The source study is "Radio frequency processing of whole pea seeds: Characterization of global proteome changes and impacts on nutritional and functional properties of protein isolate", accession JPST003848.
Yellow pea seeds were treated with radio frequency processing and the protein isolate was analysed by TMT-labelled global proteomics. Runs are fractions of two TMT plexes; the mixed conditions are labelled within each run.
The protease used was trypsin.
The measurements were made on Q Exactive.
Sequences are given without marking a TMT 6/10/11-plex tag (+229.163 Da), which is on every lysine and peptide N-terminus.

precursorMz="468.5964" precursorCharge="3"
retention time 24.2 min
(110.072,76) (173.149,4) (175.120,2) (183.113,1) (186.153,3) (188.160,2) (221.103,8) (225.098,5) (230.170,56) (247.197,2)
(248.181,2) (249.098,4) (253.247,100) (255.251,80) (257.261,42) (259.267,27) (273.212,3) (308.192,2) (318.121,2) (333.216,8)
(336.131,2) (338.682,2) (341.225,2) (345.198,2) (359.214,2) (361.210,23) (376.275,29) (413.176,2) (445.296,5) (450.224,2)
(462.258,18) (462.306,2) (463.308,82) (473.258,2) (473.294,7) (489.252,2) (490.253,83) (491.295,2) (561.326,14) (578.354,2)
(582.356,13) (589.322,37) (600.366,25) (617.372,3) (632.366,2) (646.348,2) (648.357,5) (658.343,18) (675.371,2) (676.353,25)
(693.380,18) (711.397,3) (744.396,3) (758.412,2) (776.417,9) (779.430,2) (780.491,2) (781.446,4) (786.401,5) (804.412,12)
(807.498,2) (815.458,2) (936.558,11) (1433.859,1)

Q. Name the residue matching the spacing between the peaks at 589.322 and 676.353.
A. The spacing comes out at 87.031. That corresponds to serine (S), residue mass 87.032.

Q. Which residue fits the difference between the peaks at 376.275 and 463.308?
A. The gap comes to 87.033. The residue that fits is serine (S), residue mass 87.032.

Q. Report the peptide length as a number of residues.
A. The peptide is 8 residues long.

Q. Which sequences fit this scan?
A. MEVSQHSK [0.99]

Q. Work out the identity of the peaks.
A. imm(H) (110.072); internal HS (225.098); whole tag (230.170); a1 (333.216); b1 (361.210); y1 (376.275); y2-H2O (445.296); a2 (462.258); y2 (463.308); b2 (490.253); a3 (561.326); y3-H2O (582.356); b3 (589.322); y3 (600.366); a4 (648.357); b4-H2O (658.343); b4 (676.353); y4-NH3 (711.397); a5 (776.417); b5-H2O (786.401); b5 (804.412); y5 (815.458)

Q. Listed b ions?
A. b1, b2, b3, b4 and b5.